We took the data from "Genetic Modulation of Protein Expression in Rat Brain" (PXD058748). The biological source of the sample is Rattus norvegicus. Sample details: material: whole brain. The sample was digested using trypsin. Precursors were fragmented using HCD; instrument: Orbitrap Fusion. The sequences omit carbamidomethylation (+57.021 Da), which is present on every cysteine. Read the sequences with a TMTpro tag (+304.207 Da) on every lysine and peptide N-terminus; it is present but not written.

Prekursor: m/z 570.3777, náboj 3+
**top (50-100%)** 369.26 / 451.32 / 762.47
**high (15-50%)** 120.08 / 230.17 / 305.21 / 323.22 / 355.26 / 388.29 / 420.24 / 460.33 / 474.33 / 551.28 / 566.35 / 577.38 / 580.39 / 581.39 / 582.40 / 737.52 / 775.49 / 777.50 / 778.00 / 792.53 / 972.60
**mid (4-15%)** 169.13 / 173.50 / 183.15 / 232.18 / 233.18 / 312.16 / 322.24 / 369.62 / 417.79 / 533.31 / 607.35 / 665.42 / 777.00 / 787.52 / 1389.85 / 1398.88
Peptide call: KPIPVDK
Chance of being right: 0.99
Elemental formula: C61[13C]21H140N12[15N]6O19; Theoretical neutral mass: 1708.1069 Da; Precursor mass error: +2.6 ppm; Bonds covered: 6 of 6; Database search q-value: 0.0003; Protein: Protein piccolo (Pclo, Q9JKS6); Location: 1189-1195; Measured neutral mass: 1708.111 Da; Order taken from the database: none
Ions assigned: {"y4": 762.47, "y1": 451.32, "b1^2+": 369.26, "whole tag": 305.21, "b3^2+": 474.33, "y2": 566.35, "y6": 972.60, "b1": 737.52, "b2^2+": 417.79, "y3": 665.42, "internal-PVD": 312.16}